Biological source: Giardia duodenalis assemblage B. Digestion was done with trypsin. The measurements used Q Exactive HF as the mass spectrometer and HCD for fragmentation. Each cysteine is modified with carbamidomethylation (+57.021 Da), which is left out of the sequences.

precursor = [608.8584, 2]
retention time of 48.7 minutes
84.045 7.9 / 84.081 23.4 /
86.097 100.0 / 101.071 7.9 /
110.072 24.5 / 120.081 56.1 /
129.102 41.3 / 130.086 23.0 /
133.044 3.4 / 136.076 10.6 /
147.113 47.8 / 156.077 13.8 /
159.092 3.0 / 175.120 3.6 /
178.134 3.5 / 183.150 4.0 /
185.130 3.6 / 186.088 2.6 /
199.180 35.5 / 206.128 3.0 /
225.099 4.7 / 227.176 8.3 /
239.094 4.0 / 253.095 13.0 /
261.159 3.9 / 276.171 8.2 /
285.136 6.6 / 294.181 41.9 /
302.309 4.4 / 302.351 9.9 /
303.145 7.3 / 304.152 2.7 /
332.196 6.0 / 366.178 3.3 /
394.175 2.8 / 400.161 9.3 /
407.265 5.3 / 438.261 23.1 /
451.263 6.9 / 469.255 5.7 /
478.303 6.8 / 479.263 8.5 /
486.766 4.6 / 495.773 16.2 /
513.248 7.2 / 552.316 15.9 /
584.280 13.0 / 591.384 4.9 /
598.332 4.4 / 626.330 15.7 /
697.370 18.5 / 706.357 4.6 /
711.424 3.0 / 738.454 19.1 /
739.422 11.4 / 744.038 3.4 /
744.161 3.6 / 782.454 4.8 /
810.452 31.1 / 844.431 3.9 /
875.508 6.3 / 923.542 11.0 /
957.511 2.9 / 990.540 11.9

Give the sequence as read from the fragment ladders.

The precursor ion at m/z 608.8584 carries charge 2+, so its neutral mass is 1215.702 Da.

Series: y; read from: C-terminus; start: water plus a proton (19.018):
y1 147.113: +128.095 = K
y2 294.181: +147.068 = F
y3 407.265: +113.084 = L/I
y4 478.303: +71.038 = A
y5 591.384: +113.081 = L/I
y6 738.454: +147.070 = F
y7 875.508: +137.054 = H
y8 990.540: +115.032 = D
Gap between the last y ion and the whole peptide (MH+): 226.17 = maybe L/I + L/I

b series, N-terminal end first, starting from the mass of a proton (1.007):
b2 227.176: +226.169 = maybe L/I + L/I
b4 479.263: +252.087 = a gap consistent with D + H
b5 626.330: +147.067 = F
b7 810.452: +184.122 = a gap consistent with A + L/I
b8 923.542: +113.090 = L/I
Going from the last b ion to the whole peptide (MH+ minus water): 275.16 = a gap consistent with F + K

These steps get as far as [gap 226.169]DHFLALFK, leaving the gaps open. L stands for leucine or isoleucine, which have the same mass.

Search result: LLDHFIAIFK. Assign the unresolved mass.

Gap 226.169 -> LL (226.168)
Its calculated mass is 1215.702 Da, and the precursor gives 1215.702.

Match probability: 0.99
Annotation: y1 (147.11); y2 (294.18); y3 (407.27); y4 (478.30); y5 (591.38); y6 (738.45); y7 (875.51); y7 2+ (438.26); y8 (990.54); y8 2+ (495.77); y9 2+ (552.32); b2 (227.18); b4 (479.26); b5 (626.33); b7 (810.45); b8 (923.54); y1-H2O (129.10); y1-NH3 (130.09); y2-H2O (276.17); y8-H2O 2+ (486.77); a2 (199.18); a4 (451.26); a5 (598.33); a7 (782.45); int IA (185.13); int DH-CO (225.10); int DH (253.10); int FI (261.16); int HF (285.14); int FIA (332.20); int LDH (366.18); int DHF (400.16); int HFIA (469.26); int LDHF (513.25); Imm-K-NH3 (84.08); Imm-L/I (86.10); Imm-H (110.07); Imm-F (120.08)